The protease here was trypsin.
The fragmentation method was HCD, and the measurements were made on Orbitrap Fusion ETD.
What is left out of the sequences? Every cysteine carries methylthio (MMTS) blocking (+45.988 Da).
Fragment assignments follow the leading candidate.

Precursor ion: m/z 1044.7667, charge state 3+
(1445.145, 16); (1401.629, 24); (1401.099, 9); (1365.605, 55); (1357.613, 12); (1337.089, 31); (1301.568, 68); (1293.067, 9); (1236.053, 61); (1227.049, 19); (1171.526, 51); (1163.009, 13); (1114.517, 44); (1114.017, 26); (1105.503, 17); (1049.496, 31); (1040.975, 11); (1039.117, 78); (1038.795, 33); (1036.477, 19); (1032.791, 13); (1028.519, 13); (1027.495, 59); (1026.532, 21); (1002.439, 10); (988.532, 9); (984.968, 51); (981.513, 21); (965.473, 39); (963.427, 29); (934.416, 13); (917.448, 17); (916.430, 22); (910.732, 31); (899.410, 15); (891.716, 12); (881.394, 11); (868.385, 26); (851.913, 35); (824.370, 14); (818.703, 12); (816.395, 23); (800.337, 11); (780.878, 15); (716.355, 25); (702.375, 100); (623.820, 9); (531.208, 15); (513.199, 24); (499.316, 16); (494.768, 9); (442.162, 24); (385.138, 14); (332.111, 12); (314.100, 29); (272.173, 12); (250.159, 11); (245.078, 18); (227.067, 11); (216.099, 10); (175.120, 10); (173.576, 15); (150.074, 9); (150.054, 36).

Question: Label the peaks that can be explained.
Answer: 175.120 y1, 272.173 y2, 499.316 y4, 250.159 y4^2, 988.532 y9, 494.768 y9^2, 716.355 y13^2, 780.878 y14^2, 816.395 y15^2, 851.913 y16^2, 916.430 y17^2, 984.968 y18^2, 1049.496 y19^2, 1114.017 y20^2, 1171.526 y21^2, 1236.053 y22^2, 1301.568 y23^2, 1337.089 y24^2, 1365.605 y25^2, 1401.099 y26^2, 934.416 y26^3, 963.427 y27^3, 245.078 b2, 332.111 b3, 531.208 b6, 1357.613 y12-NH3, 1040.975 y19-NH3^2, 1105.503 y20-NH3^2, 1163.009 y21-NH3^2, 1227.049 y22-H2O^2, 1293.067 y23-NH3^2, 227.067 b2-H2O, 314.100 b3-H2O, 385.138 b4-H2O, 442.162 b5-H2O, 513.199 b6-H2O, 1038.795 prec-H2O^3, 1039.117 prec-NH3^3, 216.099 SAG internal, 1114.517 y20^2 iso1

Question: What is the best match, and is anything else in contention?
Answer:
1. EDSAGAMEDEEHEAAEGEQESATTEARPR: 0.99